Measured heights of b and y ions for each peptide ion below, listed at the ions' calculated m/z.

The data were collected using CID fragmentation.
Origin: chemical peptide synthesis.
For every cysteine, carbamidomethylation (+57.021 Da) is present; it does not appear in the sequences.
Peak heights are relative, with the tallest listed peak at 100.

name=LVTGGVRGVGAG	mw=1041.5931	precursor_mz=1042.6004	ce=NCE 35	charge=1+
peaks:
314.207[1] b3
360.188[1] y5
428.250[6] b5
516.289[7] y6
527.319[13] b6
615.357[5] y7
672.379[10] y8
683.420[100] b7
729.400[22] y9
740.441[13] b8
830.448[15] y10
839.510[11] b9
896.531[16] b10
929.516[4] y11
967.568[53] b11
$$$$

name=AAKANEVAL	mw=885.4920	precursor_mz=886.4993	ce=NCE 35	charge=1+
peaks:
342.214[4] b4
456.257[3] b5
585.299[21] b6
616.330[3] y6
684.367[100] b7
744.425[17] y7
755.405[77] b8
815.462[1] y8
$$$$

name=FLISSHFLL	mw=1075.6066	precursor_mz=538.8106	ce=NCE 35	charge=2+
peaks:
245.186[3] y2
261.160[58] b2
343.187[4] b6^2
374.244[14] b3
392.254[2] y3
408.734[12] y7^2
416.721[9] b7^2
461.276[5] b4
465.276[2] y8^2
473.263[68] b8^2
529.313[6] y4
616.345[8] y5
685.367[10] b6
703.377[53] y6
816.461[100] y7
832.435[23] b7
929.545[2] y8
945.519[62] b8
$$$$

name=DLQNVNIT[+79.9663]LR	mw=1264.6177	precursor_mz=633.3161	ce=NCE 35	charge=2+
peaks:
229.118[6] b2
288.203[11] y2
348.676[1] y5^2
357.177[9] b3
398.210[1] y6^2
455.231[3] y7^2
469.217[87] y3
471.220[10] b4
519.261[44] y8^2
570.288[73] b5
575.803[26] y9^2
582.301[16] y4
684.331[6] b6
696.344[100] y5
795.412[21] y6
797.415[62] b7
909.455[38] y7
978.429[2] b8
1037.514[4] y8
1091.513[7] b9
$$$$

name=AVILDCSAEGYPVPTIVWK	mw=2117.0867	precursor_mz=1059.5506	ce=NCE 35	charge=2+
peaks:
333.192[5] y2
432.261[8] y3
512.308[1] b5
545.345[4] y4
646.392[1] y5
672.339[2] b6
743.445[57] y6
759.371[3] b7
830.408[5] b8
842.513[2] y7
917.956[4] y16^2
939.566[100] y8
959.450[19] b9
974.498[4] y17^2
1016.472[12] b10
1102.630[15] y9
1159.651[34] y10
1179.535[66] b11
1288.694[12] y11
1359.731[5] y12
1375.656[35] b13
1446.763[4] y13
1573.757[4] b15
1606.793[3] y14
1686.841[11] b16
1721.820[3] y15
1785.909[12] b17
1971.988[2] b18
$$$$

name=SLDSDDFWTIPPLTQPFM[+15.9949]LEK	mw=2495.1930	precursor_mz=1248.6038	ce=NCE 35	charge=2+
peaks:
780.396[3] y6
966.384[2] b8
1009.502[2] y8
1047.516[1] y17^2
1067.432[2] b9
1180.516[16] b10
1205.088[2] y20^2
1219.639[3] y10
1316.692[100] y11
1429.776[3] y12
1530.824[3] y13
1716.903[2] y14
$$$$

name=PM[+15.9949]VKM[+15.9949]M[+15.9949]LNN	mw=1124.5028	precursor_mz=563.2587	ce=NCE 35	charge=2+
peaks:
245.095[20] b2
247.104[13] y2
344.164[20] b3
497.232[100] b8^2
507.223[33] y4
514.732[73] y8^2
619.294[7] b5
654.259[13] y5
766.330[13] b6
782.354[27] y6
879.414[20] b7
881.422[27] y7
1028.457[7] y8
$$$$